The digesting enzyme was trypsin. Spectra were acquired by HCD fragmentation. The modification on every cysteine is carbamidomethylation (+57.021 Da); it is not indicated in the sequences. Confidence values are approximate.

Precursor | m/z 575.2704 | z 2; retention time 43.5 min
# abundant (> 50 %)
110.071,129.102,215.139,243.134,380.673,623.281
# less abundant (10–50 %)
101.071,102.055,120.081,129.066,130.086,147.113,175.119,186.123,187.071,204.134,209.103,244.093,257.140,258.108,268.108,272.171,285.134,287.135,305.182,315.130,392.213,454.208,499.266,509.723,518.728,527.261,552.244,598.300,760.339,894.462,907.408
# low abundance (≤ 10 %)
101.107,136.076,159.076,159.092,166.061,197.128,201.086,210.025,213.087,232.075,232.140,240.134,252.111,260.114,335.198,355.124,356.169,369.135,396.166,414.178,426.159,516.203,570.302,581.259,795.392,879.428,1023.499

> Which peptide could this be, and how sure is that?
LEFHACSTGK
Estimated confidence: 99%
Not ruled out: none in contention

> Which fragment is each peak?
129.10: y1-18 | 243.13: b2 | 110.07: H immonium | 623.28: y6 | 215.14: a2 | 380.67: y7^2 | 147.11: y1 | 760.34: y7 | 204.13: y2 | 120.08: F immonium | 130.09: y1-17 | 285.13: internal-FH | 552.24: y5 | 454.21: y8^2 | 907.41: y8 | 102.06: E immonium | 305.18: y3 | 509.72: y9-18^2 | 392.21: y4 | 257.14: internal-FH-28 | 186.12: y2-18 | 499.27: a4 | 527.26: b4 | 209.10: internal-HA | 518.73: y9^2 | 598.30: b5 | 356.17: internal-FHA | 101.11: K immonium | 414.18: b7-18^2 | 232.08: internal-AC | 159.08: internal-TG | 516.20: internal-FHAC | 369.14: internal-HAC | 570.30: a5

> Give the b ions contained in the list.
b2, b4 and b5.

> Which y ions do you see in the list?
y1, y2, y3, y4, y5, y6, y7, y8 and y9.

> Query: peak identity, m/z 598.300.
m/z: 598.300 | Ion: b5 | Description: the first 5 residues (LEFHA), charge 1+